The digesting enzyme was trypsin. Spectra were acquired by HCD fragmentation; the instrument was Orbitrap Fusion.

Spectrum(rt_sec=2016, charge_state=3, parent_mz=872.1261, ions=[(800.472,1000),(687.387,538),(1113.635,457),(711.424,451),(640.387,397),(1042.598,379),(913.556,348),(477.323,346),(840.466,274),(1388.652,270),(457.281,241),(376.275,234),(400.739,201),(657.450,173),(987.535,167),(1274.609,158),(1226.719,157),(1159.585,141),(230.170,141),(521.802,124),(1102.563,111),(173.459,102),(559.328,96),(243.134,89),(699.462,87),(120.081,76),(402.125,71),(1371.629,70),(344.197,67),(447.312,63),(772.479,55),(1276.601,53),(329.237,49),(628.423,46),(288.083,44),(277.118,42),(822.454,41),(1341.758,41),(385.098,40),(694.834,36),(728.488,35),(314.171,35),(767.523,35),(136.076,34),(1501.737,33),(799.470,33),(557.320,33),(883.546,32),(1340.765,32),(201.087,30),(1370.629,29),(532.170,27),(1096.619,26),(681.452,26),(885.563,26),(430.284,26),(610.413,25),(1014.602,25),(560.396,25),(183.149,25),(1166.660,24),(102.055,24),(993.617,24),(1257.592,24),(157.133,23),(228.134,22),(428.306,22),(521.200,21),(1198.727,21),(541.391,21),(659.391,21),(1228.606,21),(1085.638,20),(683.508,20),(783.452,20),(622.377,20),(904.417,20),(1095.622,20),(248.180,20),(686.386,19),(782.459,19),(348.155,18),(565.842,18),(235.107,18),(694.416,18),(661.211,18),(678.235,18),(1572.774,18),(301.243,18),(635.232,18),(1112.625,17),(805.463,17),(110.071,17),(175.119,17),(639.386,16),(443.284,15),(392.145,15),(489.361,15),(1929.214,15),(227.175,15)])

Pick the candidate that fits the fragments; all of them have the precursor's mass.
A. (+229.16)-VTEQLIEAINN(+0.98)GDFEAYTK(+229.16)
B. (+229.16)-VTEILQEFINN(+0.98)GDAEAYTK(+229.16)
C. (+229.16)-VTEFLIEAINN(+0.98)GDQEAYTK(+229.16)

A: (+229.16)-VTEQLIEAINN(+0.98)GDFEAYTK(+229.16). For the b and y ions, the match counts are 23 for A, 11 for B and 8 for C.

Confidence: confident
Matched peaks: imm E = 102.055, imm F = 120.081, imm Y = 136.076, internal EA = 201.087, internal LI = 227.175, internal IN = 228.134, intact tag = 230.170, internal AY = 235.107, internal IE = 243.134, internal FE = 277.118, internal N(+0.98)GD = 288.083, a1 = 301.243, internal IEA = 314.171, b1 = 329.237, internal FEA = 348.155, y1 = 376.275, internal DFE = 392.145, internal NN(+0.98)GD = 402.125, b2 = 430.284, y2 = 477.323, b3 = 559.328, y3-18 = 622.377, y3 = 640.387, a4 = 659.391, b4 = 687.387, y10^2 = 694.834, y4 = 711.424, a5 = 772.479, b5-18 = 782.459, b5-17 = 783.452, b5 = 800.472, y5-18 = 822.454, y5 = 840.466, a6 = 885.563, b6 = 913.556, y6 = 987.535, a7 = 1014.602, b7 = 1042.598, a8 = 1085.638, b8-18 = 1095.622, b8-17 = 1096.619, y7 = 1102.563, b8 = 1113.635, y8 = 1159.585, a9 = 1198.727, b9 = 1226.719, y9-17 = 1257.592, y9 = 1274.609, b10 = 1340.765, b10 isotope = 1341.758, y10-17 = 1371.629, y10 = 1388.652, y11 = 1501.737, y12 = 1572.774